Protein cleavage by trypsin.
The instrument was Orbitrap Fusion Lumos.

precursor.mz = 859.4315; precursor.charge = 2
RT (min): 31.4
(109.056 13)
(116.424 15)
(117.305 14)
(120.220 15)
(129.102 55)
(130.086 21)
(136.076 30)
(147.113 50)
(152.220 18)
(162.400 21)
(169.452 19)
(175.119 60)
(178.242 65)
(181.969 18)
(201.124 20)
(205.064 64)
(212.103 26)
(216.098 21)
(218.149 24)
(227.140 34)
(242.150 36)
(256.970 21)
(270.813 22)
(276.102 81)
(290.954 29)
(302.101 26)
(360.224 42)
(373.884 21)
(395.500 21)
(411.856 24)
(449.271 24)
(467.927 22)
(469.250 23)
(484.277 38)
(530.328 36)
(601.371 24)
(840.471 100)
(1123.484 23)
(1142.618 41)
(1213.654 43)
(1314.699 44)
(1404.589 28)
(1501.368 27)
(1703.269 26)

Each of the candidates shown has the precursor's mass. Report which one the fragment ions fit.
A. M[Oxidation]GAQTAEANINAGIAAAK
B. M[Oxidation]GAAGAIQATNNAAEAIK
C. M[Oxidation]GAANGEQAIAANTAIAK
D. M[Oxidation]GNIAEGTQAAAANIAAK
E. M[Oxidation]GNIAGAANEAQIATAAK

A. Series b and y, matched ions: 10 for A, 4 for B, 4 for C, 3 for D and 3 for E.

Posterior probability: 99%
Peak annotations: 129.10 = y1-H2O, 130.09 = y1-NH3, 147.11 = y1, 201.12 = y2-NH3, 205.06 = b2, 212.10 = b3-CH4SO, 218.15 = y2, 242.15 = int AGI, 276.10 = b3, 360.22 = y4, 530.33 = y6, 601.37 = y7, 1142.62 = y12, 1213.65 = y13, 1314.70 = y14